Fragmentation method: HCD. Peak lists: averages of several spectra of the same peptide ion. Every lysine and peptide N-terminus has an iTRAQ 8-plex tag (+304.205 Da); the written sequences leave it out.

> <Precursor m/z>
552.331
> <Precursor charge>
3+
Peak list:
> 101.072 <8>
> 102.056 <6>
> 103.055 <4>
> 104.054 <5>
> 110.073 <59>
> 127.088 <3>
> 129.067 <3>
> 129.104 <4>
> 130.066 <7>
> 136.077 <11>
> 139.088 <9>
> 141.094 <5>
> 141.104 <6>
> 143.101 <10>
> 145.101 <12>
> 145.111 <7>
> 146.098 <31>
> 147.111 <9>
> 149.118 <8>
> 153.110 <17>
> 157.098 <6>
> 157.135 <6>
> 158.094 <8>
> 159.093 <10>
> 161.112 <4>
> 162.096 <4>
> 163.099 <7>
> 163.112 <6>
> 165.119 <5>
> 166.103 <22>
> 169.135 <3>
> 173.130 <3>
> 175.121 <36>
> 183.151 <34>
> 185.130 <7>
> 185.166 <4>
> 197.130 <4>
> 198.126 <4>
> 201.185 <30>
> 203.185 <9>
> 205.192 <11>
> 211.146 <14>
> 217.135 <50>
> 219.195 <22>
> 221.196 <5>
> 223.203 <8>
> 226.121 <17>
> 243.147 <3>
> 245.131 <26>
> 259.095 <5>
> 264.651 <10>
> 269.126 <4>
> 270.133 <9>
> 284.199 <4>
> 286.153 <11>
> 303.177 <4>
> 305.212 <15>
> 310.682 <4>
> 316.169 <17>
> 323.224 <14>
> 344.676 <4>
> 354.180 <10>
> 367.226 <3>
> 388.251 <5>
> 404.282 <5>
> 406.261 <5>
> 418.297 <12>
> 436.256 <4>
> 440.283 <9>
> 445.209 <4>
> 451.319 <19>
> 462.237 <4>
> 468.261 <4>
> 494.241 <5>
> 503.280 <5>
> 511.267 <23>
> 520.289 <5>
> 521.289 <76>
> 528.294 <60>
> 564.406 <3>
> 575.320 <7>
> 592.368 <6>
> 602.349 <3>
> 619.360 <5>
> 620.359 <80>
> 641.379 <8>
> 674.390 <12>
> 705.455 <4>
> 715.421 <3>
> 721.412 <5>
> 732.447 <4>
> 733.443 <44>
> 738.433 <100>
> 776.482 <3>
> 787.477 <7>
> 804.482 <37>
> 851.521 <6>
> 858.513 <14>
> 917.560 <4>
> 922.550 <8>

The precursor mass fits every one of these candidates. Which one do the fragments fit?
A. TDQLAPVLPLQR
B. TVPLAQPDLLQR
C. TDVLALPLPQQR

Answer: C (TDVLALPLPQQR). How many b and y ions does each candidate match? 4 for A, 3 for B and 14 for C.

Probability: 99%
Assignments:
175.12,y1 +R
303.18,y2 +Q
528.29,y4 +PQ
264.65,y4^2
641.38,y5 +L
738.43,y6 +P
851.52,y7 +L
922.55,y8 +A
406.26,b1 +T
521.29,b2 +D
620.36,b3 +V
733.44,b4 +L
804.48,b5 +A
917.56,b6 +L
158.09,y1-NH3
286.15,y2-NH3
511.27,y4-NH3
721.41,y6-NH3
503.28,b2-H2O
602.35,b3-H2O
715.42,b4-H2O
592.37,a3
705.46,a4
776.48,a5
157.14,int(LA-CO)
183.15,int(LP-CO)
185.13,int(LA)
198.13,int(PQ-CO)
211.15,int(LP)
226.12,int(PQ)
284.20,int(VLA)
354.18,int(PQQ)
436.26,int(PLPQ)
101.07,imm(Q)
305.21,cleaved tag